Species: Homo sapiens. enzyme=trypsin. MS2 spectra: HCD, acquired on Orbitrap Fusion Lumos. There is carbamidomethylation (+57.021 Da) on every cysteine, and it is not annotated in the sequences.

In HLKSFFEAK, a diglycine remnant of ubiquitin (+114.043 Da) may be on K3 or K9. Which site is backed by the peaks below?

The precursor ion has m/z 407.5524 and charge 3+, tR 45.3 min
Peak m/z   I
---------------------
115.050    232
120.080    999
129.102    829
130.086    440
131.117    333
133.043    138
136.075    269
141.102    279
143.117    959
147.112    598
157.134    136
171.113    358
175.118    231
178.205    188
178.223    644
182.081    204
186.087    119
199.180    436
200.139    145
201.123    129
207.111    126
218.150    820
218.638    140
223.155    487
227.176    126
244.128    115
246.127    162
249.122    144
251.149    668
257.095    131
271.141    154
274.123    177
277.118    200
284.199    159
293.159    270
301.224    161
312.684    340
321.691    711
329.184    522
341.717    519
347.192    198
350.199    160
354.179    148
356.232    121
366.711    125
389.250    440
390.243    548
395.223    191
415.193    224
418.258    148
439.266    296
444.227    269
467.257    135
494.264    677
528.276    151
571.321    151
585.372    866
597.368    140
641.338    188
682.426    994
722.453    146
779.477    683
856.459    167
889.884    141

K3 is the modified position, so the peptide reads HLK(+114.04)SFFEAK. The fragment evidence, y1 at 147.112, y2 at 218.150 and y4 at 494.264, agrees with K3 but not with K9.

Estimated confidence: 99%
Peak identities:
ion	m/z
y1	147.112
y2	218.150
y3	347.192
y4	494.264
b2	251.149
y1-H2O	129.102
y1-NH3	130.086
y2-H2O	200.139
y2-NH3	201.123
y3-H2O	329.184
a2	223.155
Imm-F	120.080